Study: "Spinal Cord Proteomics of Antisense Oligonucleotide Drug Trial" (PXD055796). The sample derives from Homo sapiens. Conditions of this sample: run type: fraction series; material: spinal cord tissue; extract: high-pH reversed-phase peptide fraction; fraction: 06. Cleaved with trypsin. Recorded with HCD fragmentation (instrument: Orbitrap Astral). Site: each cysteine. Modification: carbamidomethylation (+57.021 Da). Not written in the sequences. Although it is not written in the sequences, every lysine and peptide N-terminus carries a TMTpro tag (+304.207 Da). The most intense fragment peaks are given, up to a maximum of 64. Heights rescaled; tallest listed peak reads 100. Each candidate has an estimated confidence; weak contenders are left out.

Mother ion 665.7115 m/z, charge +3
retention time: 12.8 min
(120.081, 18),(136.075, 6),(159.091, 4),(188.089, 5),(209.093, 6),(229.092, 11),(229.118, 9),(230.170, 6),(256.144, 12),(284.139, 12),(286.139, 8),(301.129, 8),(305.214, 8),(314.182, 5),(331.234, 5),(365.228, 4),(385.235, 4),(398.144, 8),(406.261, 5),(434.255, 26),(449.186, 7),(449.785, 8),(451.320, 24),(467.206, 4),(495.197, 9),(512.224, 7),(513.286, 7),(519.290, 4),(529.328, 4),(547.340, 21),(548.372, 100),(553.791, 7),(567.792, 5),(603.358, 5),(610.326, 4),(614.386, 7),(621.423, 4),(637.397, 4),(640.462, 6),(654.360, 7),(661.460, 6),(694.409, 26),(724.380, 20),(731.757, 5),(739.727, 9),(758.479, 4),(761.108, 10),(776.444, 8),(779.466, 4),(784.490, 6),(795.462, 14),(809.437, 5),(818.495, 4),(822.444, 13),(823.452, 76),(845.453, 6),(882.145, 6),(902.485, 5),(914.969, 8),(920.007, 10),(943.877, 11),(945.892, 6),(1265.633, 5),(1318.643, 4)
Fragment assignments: {"451.32": "y1+ +K", "548.37": "y2+ +P", "661.46": "y3+ +L", "331.23": "y3++", "434.26": "b1+ +E", "547.34": "b2+ +L", "694.41": "b3+ +F", "823.45": "b4+ +E", "758.48": "y4-NH3+", "529.33": "b2-H2O+", "902.49": "b5-H2O+", "406.26": "a1+", "795.46": "a4+", "229.09": "internal NN", "256.14": "internal PW-CO", "284.14": "internal PW", "301.13": "internal WN", "512.22": "internal PWNN", "120.08": "immonium F", "159.09": "immonium W", "305.21": "cleaved tag"}
Ranking:
1. ELFEPWNNLPK (confident, 99%)
Modified residues: only the fixed ones; Monoisotopic mass: 1994.1122 Da; Precursor error: +0.2 ppm; Bond coverage: 7 of 10; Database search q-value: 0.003; Protein: DNA dC->dU-editing enzyme APOBEC-3G (APOBEC3G, Q9HC16); Organism: Homo sapiens; Measured neutral mass: 1994.113 Da